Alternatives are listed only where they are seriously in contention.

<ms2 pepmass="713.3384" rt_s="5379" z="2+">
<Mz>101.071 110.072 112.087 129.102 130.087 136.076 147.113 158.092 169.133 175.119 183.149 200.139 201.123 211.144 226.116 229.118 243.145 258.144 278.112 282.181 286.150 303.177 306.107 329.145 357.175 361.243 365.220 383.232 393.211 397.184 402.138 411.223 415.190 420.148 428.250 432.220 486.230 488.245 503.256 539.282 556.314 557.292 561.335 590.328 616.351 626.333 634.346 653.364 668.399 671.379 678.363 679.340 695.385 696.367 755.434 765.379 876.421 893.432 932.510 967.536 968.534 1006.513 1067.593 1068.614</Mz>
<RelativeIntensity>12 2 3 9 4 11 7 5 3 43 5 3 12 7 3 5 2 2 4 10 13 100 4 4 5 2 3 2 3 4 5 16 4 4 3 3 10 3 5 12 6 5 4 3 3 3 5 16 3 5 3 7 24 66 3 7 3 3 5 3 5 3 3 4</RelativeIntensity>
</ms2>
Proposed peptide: [+27.9949]-NYNLQMSGETLK
Posterior probability: 0.40
Matched peaks: 101.071 immonium Q, 136.076 immonium Y, 129.102 y1-H2O, 147.113 y1, 765.379 y7, 634.346 y6, 402.138 b3-H2O, 420.148 b3, 306.107 b2, 278.112 a2, 130.087 y1-NH3, 893.432 y8, 876.421 y8-NH3, 1006.513 y9, 361.243 y3

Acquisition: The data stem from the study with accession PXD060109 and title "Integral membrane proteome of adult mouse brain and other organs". The material is from Mus musculus. Conditions of this sample: genotype: wild type; material: skeletal muscle; extract: integral membrane fraction (carbonate-extracted); time: adult. Cleaved with trypsin.